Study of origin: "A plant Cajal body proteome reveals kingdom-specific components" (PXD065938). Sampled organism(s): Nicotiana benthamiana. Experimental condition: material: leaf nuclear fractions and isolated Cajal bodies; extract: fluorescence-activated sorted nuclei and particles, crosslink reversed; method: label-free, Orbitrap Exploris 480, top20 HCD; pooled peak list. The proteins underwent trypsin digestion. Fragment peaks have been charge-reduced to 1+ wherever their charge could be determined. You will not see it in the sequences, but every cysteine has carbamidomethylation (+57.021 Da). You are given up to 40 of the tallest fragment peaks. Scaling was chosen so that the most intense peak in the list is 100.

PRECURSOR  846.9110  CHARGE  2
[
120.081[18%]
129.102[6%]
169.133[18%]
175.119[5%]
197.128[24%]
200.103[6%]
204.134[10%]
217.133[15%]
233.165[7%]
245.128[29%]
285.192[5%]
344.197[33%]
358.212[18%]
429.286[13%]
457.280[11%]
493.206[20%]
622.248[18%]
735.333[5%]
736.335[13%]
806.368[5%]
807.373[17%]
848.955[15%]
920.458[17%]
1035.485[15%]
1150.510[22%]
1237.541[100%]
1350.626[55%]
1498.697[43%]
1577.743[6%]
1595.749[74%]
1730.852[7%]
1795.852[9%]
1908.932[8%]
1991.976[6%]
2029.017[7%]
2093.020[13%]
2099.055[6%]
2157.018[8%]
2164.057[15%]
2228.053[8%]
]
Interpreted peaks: {"y2+ +GK": 204.134, "y4+ +CE": 493.206, "y5+ +E": 622.248, "y6+ +L": 735.333, "y7+ +A": 806.368, "b2+ +VP": 197.128, "b3+ +F": 344.197, "b4+ +I": 457.280, "y1-H2O+": 129.102, "a2+": 169.133, "a4+": 429.286, "int PFI": 358.212, "imm. F": 120.081}
Shortlist:
1) VPFISDDLALECEGK (confidence 0.99)
Mods: only the fixed ones
Molecular formula: C74H117N17O26S
Calculated monoisotopic mass: 1691.8076 Da
Bond coverage: 8 of 14